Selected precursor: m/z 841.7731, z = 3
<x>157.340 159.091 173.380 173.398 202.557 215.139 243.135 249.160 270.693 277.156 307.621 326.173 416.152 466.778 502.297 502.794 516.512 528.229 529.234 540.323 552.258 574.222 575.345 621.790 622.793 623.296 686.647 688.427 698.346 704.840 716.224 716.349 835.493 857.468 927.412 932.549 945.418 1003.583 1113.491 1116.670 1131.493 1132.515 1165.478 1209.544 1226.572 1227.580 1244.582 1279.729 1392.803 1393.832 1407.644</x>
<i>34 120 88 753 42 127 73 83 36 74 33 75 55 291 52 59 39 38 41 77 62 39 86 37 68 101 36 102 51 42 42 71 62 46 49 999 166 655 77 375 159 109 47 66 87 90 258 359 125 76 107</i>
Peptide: Q[Deamidated]ITSDAVNDWLYIAPFITVIDK
ID confidence: 98%
Mods: deamidation on Q1
Elemental formula: C118H179N25O36
Calculated monoisotopic mass: 2522.2945 Da
Precursor mass error: +1.2 ppm
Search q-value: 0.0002
Source protein: Heme-binding protein A (hbpA, A0A0D8FTQ9)
Location: 468-489
Organism: Ferrimicrobium acidiphilum
Residues the ladder does not order: Q1-I2, T3-V7, N8-D9, T18-K22
Labelled peaks:
| m/z | ion |
|---|---|
| 159.091 | W immonium |
| 215.139 | a2 |
| 243.135 | b2 |
| 249.160 | internal LY-CO |
| 277.156 | internal LY |
| 326.173 | b3-H2O |
| 466.778 | y8++ |
| 502.297 | y9++ |
| 502.794 | y9++ M+1 |
| 528.229 | b5-H2O |
| 575.345 | y5 |
| 688.427 | y6 |
| 698.346 | b7-H2O |
| 716.349 | b7 |
| 835.493 | y7 |
| 927.412 | b9-H2O |
| 932.549 | y8 |
| 945.418 | b9 |
| 1003.583 | y9 |
| 1113.491 | b10-H2O |
| 1116.670 | y10 |
| 1131.493 | b10 |
| 1226.572 | b11-H2O |
| 1227.580 | b11-H2O M+1 |
| 1244.582 | b11 |
| 1279.729 | y11 |
| 1392.803 | y12 |
| 1407.644 | b12 |

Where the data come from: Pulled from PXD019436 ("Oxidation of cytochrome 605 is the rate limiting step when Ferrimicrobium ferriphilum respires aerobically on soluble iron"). The biological material was derived from Ferrimicrobium acidiphilum DSM 19497. For digestion, trypsin was used. Mass spectrometer Orbitrap Fusion, fragmentation HCD.